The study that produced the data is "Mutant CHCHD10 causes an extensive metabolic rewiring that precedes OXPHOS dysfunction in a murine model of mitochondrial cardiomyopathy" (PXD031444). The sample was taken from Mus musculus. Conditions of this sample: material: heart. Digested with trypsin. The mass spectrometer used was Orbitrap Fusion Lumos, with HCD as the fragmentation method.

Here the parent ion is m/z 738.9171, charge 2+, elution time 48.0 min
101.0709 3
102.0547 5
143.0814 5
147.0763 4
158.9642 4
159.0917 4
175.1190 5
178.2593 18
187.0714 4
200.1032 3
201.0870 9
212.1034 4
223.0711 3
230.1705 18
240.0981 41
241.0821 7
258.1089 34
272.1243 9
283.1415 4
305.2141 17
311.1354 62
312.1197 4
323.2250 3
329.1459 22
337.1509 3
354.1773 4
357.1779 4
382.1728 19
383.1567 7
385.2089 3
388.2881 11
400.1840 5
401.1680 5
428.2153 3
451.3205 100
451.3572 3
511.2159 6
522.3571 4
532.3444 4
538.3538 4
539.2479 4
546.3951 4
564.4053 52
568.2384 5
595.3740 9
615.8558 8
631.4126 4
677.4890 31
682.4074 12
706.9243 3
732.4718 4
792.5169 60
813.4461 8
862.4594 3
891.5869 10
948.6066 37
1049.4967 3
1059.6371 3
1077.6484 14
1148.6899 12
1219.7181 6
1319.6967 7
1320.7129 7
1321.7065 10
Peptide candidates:
- EQAAEGVDLIK[TMTpro] 99%
Modifications: a TMTpro tag on K11
Elemental formula: C58[13C]7H110N14[15N]2O22
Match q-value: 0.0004
Protein match: Small ribosomal subunit protein mS22 (Mrps22, Q9CXW2)
Organism: Mus musculus
Residues whose order the peaks leave open: E1-Q2
Identified fragments:
101.07	Imm-Q
102.05	a1
143.08	int(AA)
187.07	int(EG)
200.10	int(QA)
201.09	int(AE)
240.10	b2-H2O
241.08	b2-NH3
258.11	b2
272.12	int(AAE)
305.21	cleaved tag
311.14	b3-H2O
312.12	b3-NH3
329.15	b3
357.18	int(AEGV)
382.17	b4-H2O
383.16	b4-NH3
385.21	int(GVDL)
400.18	b4
401.17	int(EGVD)
451.32	y1
511.22	b5-H2O
546.40	y2-H2O
564.41	y2
568.24	b6-H2O
677.49	y3
792.52	y4
891.59	y5
948.61	y6
1059.64	y7-H2O
1077.65	y7
1148.69	y8
1219.72	y9